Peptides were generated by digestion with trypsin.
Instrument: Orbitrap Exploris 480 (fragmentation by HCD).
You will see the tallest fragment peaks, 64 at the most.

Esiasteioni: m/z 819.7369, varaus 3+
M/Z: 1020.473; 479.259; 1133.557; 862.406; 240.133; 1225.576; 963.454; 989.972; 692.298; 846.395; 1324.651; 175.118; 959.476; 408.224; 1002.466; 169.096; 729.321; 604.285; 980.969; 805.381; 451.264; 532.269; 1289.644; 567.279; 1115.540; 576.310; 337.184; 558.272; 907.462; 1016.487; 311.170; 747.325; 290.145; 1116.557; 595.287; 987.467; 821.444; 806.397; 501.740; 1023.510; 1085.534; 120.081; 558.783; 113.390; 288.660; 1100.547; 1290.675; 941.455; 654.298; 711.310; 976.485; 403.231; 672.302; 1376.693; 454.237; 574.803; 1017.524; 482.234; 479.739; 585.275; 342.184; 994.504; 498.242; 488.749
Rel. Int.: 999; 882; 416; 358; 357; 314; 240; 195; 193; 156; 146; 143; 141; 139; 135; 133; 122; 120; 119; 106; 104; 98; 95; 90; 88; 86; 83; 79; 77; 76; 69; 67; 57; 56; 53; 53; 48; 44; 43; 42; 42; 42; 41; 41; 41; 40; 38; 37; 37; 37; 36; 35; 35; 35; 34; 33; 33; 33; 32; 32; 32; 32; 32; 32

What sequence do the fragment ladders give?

Precursor m/z 819.7369 at 3+ works out to 2456.189 Da neutral mass.

y-ion ladder, read starting at the C-terminus, from H2O plus a proton (19.018):
y1 175.118: +156.100 = R
y2 290.145: +115.027 = D
y3 403.231: +113.086 = L/I
y4 532.269: +129.038 = E
y5 692.298: +160.029 = C(+57.02)
y6 805.381: +113.083 = L/I
y7 862.406: +57.025 = G
y8 963.454: +101.048 = T
y9 1020.473: +57.019 = G
y10 1133.557: +113.084 = L/I
y? 1289.644: +156.087 = a mass that would fit R, or G + V
y? 1376.693: +87.049 = S
What is left from the last y ion to MH+: 1080.50 = an unread stretch

Reading the b ions from the N-terminus, with a proton (1.007) as the start:
b2 169.096: +168.089 = a mass that would fit A + P
b3 240.133: +71.037 = A
b4 337.184: +97.051 = P
b5 408.224: +71.040 = A
b6 479.259: +71.035 = A
b7 576.310: +97.051 = P
b? 907.462: +331.152 = an unread stretch
b? 994.504: +87.042 = S
b? 1225.576: +231.072 = a mass that would fit A + C(+57.02)
b? 1324.651: +99.075 = V

Across the two ladders, b 994.504 to the complement of y 1376.693: 87.01 = S
Across the two ladders, b 1225.576 to the complement of y 1289.644: 57.02 = G

Result: [168.089 Da]APAAP[331.152 Da]SSSGVLGTGLC(+57.02)ELDR, incomplete where a mass is shown. L = Leu or Ile.

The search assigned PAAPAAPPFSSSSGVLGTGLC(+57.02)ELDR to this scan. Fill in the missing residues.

168.089 Da is PA, whose residues add up to 168.090.
331.152 Da is PFS, whose residues add up to 331.153.
Calculated mass 2456.201 Da; observed 2456.189 Da.

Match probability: 99%
Fragment matches: 175.118 (y1) | 290.145 (y2) | 403.231 (y3) | 532.269 (y4) | 692.298 (y5) | 805.381 (y6) | 862.406 (y7) | 963.454 (y8) | 482.234 (y8 2+) | 1020.473 (y9) | 1133.557 (y10) | 567.279 (y10 2+) | 1289.644 (y12) | 1376.693 (y13) | 941.455 (y18 2+) | 989.972 (y19 2+) | 169.096 (b2) | 240.133 (b3) | 337.184 (b4) | 408.224 (b5) | 479.259 (b6) | 576.310 (b7) | 907.462 (b10) | 994.504 (b11) | 1225.576 (b14) | 1324.651 (b15) | 1002.466 (y9-H2O) | 501.740 (y9-H2O 2+) | 1115.540 (y10-H2O) | 558.272 (y10-H2O 2+) | 980.969 (y19-H2O 2+) | 1016.487 (y20-H2O 2+) | 1100.547 (y22-H2O 2+) | 976.485 (b11-H2O) | 451.264 (a6) | 311.170 (internal AAPA) | 120.081 (immonium F)